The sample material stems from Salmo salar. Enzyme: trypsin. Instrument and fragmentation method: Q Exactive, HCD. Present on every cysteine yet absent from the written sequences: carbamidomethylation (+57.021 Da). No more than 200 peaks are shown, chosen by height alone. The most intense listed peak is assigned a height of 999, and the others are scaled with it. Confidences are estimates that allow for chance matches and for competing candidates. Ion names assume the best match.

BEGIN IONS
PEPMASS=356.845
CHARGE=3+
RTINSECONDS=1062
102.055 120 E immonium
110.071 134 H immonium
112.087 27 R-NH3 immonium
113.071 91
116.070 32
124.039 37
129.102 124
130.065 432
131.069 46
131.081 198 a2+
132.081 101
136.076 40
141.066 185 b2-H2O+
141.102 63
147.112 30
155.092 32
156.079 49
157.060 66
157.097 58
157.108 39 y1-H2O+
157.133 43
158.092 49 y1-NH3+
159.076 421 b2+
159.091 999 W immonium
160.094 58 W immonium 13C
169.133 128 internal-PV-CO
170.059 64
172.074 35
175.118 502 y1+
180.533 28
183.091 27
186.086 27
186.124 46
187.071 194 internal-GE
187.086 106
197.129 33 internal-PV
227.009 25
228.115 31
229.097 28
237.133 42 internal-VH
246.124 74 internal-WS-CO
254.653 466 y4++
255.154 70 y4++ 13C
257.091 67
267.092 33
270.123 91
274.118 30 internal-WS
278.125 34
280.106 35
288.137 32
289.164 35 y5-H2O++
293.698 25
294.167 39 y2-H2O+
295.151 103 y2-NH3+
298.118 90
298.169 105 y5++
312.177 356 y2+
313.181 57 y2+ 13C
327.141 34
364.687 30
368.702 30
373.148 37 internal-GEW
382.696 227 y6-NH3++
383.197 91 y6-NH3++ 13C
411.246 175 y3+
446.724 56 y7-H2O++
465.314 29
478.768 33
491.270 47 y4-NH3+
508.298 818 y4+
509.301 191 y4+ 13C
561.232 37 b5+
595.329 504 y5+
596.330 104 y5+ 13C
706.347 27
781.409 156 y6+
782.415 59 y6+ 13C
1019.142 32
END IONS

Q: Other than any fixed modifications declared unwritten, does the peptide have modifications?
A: Negative.

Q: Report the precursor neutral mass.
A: From (m/z − 1.00728) × 3 we get 1067.513 Da.

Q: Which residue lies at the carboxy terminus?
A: Arginine, R.

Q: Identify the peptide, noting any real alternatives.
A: TGEWSPVHR
Confidence: 0.99
Close rivals: -

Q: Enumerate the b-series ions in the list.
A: b2 and b5.

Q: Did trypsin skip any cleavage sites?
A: The peptide contains none.